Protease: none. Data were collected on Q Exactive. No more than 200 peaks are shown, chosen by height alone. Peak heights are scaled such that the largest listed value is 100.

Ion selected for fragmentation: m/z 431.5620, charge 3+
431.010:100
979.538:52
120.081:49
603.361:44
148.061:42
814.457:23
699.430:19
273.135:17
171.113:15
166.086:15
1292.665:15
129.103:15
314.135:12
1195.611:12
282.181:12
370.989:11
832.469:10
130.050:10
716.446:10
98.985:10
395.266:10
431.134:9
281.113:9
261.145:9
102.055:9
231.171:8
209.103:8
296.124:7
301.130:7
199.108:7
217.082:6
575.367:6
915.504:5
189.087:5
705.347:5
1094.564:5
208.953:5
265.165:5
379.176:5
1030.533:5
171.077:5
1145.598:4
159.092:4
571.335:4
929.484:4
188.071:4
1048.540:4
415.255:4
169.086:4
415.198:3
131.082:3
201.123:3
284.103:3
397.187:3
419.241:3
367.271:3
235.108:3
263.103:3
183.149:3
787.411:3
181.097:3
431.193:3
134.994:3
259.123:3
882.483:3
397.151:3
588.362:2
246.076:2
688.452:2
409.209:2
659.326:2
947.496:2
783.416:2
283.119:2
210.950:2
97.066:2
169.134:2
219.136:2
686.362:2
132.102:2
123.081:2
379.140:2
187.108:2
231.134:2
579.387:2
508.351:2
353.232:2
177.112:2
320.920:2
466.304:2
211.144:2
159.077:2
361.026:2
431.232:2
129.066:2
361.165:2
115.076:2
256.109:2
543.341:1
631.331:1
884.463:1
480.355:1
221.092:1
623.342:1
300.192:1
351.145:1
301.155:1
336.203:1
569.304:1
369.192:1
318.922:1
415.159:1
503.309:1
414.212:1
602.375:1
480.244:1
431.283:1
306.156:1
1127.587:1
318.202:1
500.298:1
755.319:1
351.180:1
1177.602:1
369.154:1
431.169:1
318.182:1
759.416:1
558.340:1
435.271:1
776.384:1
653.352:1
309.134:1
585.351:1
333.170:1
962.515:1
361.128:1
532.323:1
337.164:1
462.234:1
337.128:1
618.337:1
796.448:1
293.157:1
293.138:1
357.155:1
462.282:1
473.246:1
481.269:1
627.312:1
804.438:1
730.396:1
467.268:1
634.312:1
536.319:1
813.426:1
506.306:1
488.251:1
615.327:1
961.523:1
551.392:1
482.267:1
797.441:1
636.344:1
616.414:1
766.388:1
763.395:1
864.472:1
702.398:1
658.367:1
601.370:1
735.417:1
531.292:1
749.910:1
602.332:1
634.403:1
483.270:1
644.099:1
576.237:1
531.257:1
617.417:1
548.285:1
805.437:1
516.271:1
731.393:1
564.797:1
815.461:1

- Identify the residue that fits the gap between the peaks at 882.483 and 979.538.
  Gap 97.055: proline (P), residue mass 97.053.

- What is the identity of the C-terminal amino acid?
  Phenylalanine (F).

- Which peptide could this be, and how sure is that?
  PTDPVRFAKDF, very high, 99%

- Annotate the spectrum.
    120.081 imm F
  166.086 y(1)
  171.113 a(2)
  181.097 b(2)-H2O
  199.108 b(2)
  263.103 y(2)-H2O
  281.113 y(2)
  296.124 b(3)-H2O
  314.135 b(3)
  353.232 internal PVR
  409.209 y(3)
  462.234 y(4)-H2O
  480.244 y(4)
  481.269 y(8)-H2O++
  500.298 internal PVRF
  503.309 internal RFAK
  571.335 internal PVRFA
  627.312 y(5)
  699.430 internal PVRFAK
  766.388 y(6)-NH3
  783.416 y(6)
  813.426 b(7)
  864.472 y(7)-H2O
  882.483 y(7)
  884.463 b(8)
  961.523 y(8)-H2O
  962.515 y(8)-NH3
  979.538 y(8)
  1094.564 y(9)
  1127.587 b(10)
  1177.602 y(10)-H2O
  1195.611 y(10)
  1292.665 prec

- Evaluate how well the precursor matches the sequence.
  By calculation the m/z is 431.5593, which means an error of +6.2 ppm.

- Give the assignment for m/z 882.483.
  m/z 882.483 is labelled y(7), which refers to the last 7 residues (VRFAKDF), charge 1+.

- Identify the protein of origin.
  Uncharacterized protein (GEV33_013914, A0A8J6H6Z1), residues 178 to 188.

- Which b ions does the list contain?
  b2, b3, b7, b8 and b10.